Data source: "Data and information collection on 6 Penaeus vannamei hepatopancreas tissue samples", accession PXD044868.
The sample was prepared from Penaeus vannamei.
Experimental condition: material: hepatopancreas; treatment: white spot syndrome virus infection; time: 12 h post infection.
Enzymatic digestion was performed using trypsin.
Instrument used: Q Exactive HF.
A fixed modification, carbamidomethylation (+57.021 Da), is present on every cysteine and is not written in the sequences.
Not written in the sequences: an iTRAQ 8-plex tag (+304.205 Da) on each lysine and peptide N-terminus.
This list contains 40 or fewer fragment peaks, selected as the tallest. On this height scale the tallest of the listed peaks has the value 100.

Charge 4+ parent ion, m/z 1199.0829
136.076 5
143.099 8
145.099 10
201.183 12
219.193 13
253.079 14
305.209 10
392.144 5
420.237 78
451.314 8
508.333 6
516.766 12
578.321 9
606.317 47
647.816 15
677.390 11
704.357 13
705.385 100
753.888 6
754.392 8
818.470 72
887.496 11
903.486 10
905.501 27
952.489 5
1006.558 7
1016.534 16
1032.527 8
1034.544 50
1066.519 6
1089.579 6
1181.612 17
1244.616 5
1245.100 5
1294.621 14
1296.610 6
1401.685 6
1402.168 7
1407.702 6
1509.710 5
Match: GNEQGLEFDLVVAVTDGAADAAVDGLHENTEFN[+0.9840]HYGSHGK [low] or GNEQGLEFDLVVAVTDGAADAAVDGLHEN[+0.9840]TEFNHYGSHGK [very low] or GNEQGLEFDLVVAVTDGAADAAVDGLHENTEFNHYGSHGK selected as M+1 [very low]
Peak annotations (first sequence): 136.076 is imm Y, 451.314 is y1, 508.333 is y2, 903.486 is b6, 1032.527 is b7, 1066.519 is y16 2+, 1089.579 is y7, 1244.616 is y20 2+, 1294.621 is b9, 1407.702 is b10, 1509.710 is y26 2+